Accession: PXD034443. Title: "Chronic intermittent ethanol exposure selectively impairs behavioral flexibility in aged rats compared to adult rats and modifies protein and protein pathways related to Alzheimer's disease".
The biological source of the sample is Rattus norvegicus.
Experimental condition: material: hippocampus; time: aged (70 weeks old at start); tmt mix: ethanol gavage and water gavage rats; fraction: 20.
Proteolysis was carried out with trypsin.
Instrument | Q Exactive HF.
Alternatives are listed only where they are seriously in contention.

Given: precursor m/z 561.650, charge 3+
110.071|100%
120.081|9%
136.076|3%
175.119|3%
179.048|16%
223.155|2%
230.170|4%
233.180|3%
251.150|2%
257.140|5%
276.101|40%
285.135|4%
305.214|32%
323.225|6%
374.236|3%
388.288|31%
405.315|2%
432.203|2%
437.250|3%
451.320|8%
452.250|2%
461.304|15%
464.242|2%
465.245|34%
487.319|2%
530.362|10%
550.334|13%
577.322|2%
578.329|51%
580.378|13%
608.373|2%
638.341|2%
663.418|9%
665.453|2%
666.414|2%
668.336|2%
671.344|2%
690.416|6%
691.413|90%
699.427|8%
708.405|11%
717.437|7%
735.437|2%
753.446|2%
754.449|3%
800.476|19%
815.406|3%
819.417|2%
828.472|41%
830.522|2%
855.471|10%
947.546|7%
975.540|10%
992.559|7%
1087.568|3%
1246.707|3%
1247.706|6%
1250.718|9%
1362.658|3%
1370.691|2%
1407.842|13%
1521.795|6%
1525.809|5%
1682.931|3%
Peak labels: 179.048: y1, 276.101: y2, 708.405: y3, 855.471: y4, 465.245: b1, 578.329: b2, 691.413: b3, 828.472: b4, 975.540: b5, 1407.842: b6, 437.250: a1, 550.334: a2, 663.418: a3, 800.476: a4, 947.546: a5, 1682.931: precursor, 223.155: int(LH-CO), 251.150: int(LH), 257.140: int(HF-CO), 285.135: int(HF), 530.362: int(K[TMTpro]P), 580.378: int(FK[TMTpro]), 717.437: int(HFK[TMTpro]), 830.522: int(LHFK[TMTpro]), 110.071: imm(H), 120.081: imm(F), 305.214: tag ion
Rank 1: [TMTpro]-C[Carbamidomethyl]ILHFK[TMTpro]PC[Carbamidomethyl] - 99%
Molecular formula: C64[13C]14H125N15[15N]4O17S2
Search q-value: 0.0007